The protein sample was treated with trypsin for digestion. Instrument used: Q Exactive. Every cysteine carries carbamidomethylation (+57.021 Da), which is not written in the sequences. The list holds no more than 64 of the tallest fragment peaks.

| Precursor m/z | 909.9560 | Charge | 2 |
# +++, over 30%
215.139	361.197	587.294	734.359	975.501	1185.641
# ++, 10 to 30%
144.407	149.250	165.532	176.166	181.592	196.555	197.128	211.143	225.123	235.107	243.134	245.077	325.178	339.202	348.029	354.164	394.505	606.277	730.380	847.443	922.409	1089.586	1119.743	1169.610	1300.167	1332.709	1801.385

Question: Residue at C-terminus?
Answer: That is arginine (R).

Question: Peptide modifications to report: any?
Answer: No modifications to list.

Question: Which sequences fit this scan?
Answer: ELEDFPLQLFPEWR (99%)

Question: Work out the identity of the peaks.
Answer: 211.143 (internal PL) | 215.139 (a2) | 225.123 (b2-H2O) | 243.134 (b2) | 245.077 (internal ED) | 339.202 (internal PLQ) | 354.164 (b3-H2O) | 361.197 (y2) | 587.294 (y4) | 734.359 (y5) | 847.443 (y6) | 975.501 (y7) | 1185.641 (y9) | 1332.709 (y10)

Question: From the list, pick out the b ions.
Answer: b2.

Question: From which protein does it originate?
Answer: STEAP family member 4 (STEAP4, A0A671TTR3), residues 201 to 214.

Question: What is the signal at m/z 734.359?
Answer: m/z 734.359 is due to y5, that is, the last 5 residues (FPEWR), charge 1+.